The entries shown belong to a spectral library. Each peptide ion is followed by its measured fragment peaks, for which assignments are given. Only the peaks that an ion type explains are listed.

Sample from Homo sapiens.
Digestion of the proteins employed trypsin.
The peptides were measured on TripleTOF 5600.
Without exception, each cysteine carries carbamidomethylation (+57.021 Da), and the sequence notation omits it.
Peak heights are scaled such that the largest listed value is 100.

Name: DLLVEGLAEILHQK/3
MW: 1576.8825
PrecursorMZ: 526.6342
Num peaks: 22
86.093 35 L/I immonium
201.123 100 a(2)
229.115 41 b(2)
275.172 15 y(2)
342.200 36 b(3)
379.212 11 int LHQ
412.229 50 y(3)
476.287 9 y(8)^2+
493.278 9 int EILH
504.804 15 y(9)^2+
560.323 23 y(10)-H2O^2+
569.322 38 y(10)^2+
618.857 41 y(11)^2+
638.405 21 y(5)
675.382 32 y(12)^2+
749.434 17 y(6)-H2O
767.434 35 y(6)
838.492 43 y(7)
991.564 12 y(9)-NH3
1008.596 54 y(9)
1119.620 9 y(10)-H2O
1137.637 56 y(10)
Reliability: 99%